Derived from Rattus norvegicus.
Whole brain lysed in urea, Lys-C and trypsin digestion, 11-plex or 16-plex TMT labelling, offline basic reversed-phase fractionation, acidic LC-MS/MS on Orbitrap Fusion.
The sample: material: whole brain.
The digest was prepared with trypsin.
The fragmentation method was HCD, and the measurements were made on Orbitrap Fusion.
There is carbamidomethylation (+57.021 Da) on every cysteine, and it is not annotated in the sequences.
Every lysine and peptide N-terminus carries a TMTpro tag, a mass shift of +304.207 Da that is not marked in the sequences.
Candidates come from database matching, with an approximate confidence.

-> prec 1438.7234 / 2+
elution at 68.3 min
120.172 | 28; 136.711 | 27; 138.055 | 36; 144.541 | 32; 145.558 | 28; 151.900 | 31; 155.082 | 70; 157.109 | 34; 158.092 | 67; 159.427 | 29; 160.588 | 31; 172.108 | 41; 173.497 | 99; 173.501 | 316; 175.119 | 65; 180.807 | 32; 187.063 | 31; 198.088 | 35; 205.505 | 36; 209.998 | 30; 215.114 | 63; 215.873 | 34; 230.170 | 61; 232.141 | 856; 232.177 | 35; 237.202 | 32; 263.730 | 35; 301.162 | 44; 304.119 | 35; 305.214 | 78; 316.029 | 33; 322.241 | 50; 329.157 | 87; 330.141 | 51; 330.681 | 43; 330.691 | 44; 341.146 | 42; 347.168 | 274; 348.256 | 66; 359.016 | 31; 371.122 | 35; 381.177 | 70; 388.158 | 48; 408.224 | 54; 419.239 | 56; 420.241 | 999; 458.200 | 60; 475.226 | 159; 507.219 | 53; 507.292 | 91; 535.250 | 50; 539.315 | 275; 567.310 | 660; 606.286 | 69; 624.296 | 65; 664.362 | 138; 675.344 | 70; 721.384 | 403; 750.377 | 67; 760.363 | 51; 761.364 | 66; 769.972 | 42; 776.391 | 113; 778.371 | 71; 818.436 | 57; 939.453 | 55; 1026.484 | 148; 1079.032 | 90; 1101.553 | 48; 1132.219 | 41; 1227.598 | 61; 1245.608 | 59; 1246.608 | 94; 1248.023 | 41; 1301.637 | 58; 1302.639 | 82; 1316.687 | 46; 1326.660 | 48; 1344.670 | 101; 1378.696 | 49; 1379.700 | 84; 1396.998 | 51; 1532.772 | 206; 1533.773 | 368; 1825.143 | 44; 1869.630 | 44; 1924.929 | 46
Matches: {"DFPGPPGEGSVPGPGVVSYTTVQDGR": 0.99}
Modifications: only the fixed ones
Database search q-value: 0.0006
Protein: Erythrocyte membrane protein band 4.1-like 2 (Epb41l2, A0A0G2K162)
Protein's organism: Rattus norvegicus
Neutral mass: 2875.432 Da
Order not fixed by the main ion series: P6-E8, G9-S10, P12-G13, P14-V17, T21-V22
Fragment annotation: y1 175.12, y2 232.14, y3 347.17, y4 475.23, y6 675.34, y7 776.39, y8 939.45, y9 1026.48, y13 1378.70, y15 1532.77, b1 420.24, b2 567.31, b3 664.36, b4 721.38, b5 818.44, b8 1101.55, b10 1245.61, b11 1344.67, y1-18 157.11, y1-17 158.09, y2-17 215.11, y3-18 329.16, y3-17 330.14, y4-17 458.20, b10-18 1227.60, b11-18 1326.66, a2 539.32, a11 1316.69, internal-PG 155.08, internal-PGEG 341.15, internal-PPGE 381.18, internal-PGPGV 408.22, internal-PGPGVV 507.29, internal-PGPPGE 535.25, tag ion 305.21, y15 13C 1533.77